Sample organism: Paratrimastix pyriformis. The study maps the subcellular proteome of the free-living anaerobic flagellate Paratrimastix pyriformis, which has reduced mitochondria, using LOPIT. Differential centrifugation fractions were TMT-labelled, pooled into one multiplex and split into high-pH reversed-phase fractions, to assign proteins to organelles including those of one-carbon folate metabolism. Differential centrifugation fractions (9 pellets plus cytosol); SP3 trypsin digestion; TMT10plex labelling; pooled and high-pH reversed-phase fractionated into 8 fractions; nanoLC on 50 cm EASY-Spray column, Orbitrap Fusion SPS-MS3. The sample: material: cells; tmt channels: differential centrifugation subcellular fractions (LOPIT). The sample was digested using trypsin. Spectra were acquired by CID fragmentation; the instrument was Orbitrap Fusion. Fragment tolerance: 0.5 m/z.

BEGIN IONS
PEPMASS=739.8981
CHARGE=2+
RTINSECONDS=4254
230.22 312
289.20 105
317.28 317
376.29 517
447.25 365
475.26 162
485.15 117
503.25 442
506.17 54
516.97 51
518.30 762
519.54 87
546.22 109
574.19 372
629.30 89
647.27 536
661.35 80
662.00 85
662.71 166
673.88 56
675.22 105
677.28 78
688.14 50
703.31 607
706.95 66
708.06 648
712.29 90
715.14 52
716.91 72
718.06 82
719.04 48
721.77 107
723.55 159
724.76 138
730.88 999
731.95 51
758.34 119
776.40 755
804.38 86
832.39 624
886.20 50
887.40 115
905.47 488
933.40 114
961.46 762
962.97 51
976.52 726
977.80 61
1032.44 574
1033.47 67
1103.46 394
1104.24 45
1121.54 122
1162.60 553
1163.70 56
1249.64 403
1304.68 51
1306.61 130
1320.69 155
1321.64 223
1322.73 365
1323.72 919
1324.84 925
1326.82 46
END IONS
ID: [TMT6plex]-SWAEEEAAK[TMT6plex]
Probability correct: 0.99
Precursor mass error: -0.1 ppm
Intensity explained: 64%
Bond coverage: 8 of 8
Taxon: Paratrimastix pyriformis
Stretches of unproven order: none
Fragment annotation: 289.20 -> a1; 317.28 -> b1; 376.29 -> y1; 447.25 -> y2; 475.26 -> a2; 485.15 -> b2-H2O; 503.25 -> b2; 518.30 -> y3; 546.22 -> a3; 574.19 -> b3; 629.30 -> y4-H2O; 647.27 -> y4; 703.31 -> b4; 730.88 -> p-H2O++; 758.34 -> y5-H2O; 776.40 -> y5; 804.38 -> a5; 832.39 -> b5; 887.40 -> y6-H2O; 905.47 -> y6; 933.40 -> a6; 961.46 -> b6; 976.52 -> y7; 1032.44 -> b7; 1033.47 -> b7 isotope; 1103.46 -> b8; 1162.60 -> y8; 1163.70 -> y8 isotope